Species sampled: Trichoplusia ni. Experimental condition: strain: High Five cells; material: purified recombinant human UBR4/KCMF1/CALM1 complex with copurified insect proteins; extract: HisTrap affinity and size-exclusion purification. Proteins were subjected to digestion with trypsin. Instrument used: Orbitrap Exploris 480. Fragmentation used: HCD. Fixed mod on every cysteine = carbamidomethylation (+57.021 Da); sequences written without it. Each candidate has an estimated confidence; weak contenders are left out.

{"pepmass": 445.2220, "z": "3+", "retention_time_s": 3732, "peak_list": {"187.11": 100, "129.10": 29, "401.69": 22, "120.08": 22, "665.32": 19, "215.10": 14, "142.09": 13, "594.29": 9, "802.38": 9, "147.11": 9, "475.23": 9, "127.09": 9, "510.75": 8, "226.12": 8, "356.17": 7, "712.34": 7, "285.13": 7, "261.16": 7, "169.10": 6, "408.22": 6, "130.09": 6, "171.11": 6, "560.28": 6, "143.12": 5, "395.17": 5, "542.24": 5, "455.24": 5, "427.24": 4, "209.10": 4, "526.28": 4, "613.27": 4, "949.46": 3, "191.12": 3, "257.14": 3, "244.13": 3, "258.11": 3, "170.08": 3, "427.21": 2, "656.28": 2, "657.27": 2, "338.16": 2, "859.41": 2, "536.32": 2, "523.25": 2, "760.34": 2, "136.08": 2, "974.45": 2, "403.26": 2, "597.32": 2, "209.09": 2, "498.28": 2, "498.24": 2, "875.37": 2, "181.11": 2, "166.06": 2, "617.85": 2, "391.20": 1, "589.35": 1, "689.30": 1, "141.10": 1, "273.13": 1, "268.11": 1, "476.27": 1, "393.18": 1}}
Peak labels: 187.11 [a2+] | 129.10 [y1-H2O+] | 401.69 [y7++] | 120.08 [F immonium] | 665.32 [y6+] | 215.10 [b2+] | 594.29 [y5+] | 802.38 [y7+] | 147.11 [y1+] | 475.23 [y8++] | 510.75 [y9++] | 356.17 [internal AFH] | 285.13 [internal FH] | 261.16 [y2+] | 408.22 [y3+] | 130.09 [y1-NH3+] | 171.11 [internal VA] | 560.28 [y10++] | 143.12 [internal VA-CO] | 395.17 [internal HAAD] | 455.24 [internal VAFH] | 209.10 [internal HA] | 949.46 [y8+] | 257.14 [internal FH-CO] | 244.13 [y2-NH3+] | 258.11 [internal AAD] | 427.21 [internal AFHA] | 523.25 [y4+] | 181.11 [internal HA-CO] | 391.20 [y3-NH3+] | 393.18 [y7-NH3++]
Leading candidate: DVVAFHAADFNK
Match confidence: 99%
Molecular formula: C61H88N16O18; Precursor error: -1.6 ppm; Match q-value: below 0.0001; Source protein: Uncharacterized protein LOC113496134 (LOC113496134, A0A7E5VRY9); Organism: Trichoplusia ni; Residues whose order the peaks leave open: D1-V2